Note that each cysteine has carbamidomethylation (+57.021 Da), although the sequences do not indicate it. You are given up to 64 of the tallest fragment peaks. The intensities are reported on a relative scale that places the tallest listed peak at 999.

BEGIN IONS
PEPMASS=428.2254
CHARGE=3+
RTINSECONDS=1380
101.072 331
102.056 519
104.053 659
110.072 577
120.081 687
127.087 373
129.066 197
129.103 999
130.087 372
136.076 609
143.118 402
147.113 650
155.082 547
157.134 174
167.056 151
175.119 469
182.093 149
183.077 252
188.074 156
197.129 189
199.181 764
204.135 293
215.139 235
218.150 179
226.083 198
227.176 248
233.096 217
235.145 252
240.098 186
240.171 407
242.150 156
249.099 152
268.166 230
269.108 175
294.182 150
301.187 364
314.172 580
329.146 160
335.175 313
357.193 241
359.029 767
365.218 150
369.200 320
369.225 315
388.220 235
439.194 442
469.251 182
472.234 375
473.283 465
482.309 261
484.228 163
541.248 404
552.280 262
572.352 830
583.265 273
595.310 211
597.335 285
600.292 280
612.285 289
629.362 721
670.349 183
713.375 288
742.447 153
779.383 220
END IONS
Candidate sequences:
1. QAEQILQHMGK, probability 99%
PTMs: none
Molecular formula: C54H91N17O17S
Share of listed intensity explained: 35%
Precursor neutral mass: 1281.654 Da
Marked peaks:
y(1) 147.113
y(2) 204.135
y(3) 335.175
y(4) 472.234
y(5) 600.292
y(6) 713.375
y(6)^2 357.193
b(3) 329.146
y(1)-18 129.103
y(1)-17 130.087
y(5)-17 583.265
y(8)-17^2 469.251
b(2)-18 182.093
b(2)-17 183.077
b(4)-18 439.194
b(5)-18 552.280
a(1) 101.072
imm(E) 102.056
imm(M) 104.053
imm(H) 110.072

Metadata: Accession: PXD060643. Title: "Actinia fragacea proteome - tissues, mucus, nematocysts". Species sampled: Actinia fragacea. Sample conditions: extract: SDT buffer protein extract, trypsin digest. Protease used: trypsin. Fragmentation: HCD; instrument: Q Exactive HF.